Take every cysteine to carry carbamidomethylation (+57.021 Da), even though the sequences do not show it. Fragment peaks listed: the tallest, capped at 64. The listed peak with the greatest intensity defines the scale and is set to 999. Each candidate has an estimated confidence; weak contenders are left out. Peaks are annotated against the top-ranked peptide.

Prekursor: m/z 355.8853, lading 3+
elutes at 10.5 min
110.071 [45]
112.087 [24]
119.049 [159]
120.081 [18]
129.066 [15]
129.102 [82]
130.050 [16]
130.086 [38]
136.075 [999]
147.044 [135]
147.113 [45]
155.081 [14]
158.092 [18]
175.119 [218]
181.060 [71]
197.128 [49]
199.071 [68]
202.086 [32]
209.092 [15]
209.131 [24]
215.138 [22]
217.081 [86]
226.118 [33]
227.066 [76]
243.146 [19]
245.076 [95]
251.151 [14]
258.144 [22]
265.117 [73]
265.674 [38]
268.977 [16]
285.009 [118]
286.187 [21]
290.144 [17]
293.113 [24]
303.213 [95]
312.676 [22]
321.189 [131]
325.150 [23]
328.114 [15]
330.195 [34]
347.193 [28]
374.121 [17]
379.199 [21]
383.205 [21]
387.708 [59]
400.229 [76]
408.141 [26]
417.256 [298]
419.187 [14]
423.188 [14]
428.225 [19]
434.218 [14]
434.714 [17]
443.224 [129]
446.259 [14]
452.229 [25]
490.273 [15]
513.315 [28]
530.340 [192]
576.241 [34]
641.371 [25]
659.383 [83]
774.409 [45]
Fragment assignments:
110.071 → imm. H
129.102 → y1-H2O
130.086 → y1-NH3
147.113 → y1
258.144 → y2-H2O
347.193 → y3
446.259 → y4
490.273 → b4-NH3
Top candidate: KLHQLVAEK, probability 90%
Molecular formula: C48H84N14O13 | Calculated monoisotopic mass: 1064.6342 Da | Cleavages seen: 3 of 8 | Neutral mass: 1064.634 Da | Stretches of unproven order: K1-L5, A7-E8

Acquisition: The proteins were cleaved with trypsin. Mass spectrometer Q Exactive, fragmentation HCD.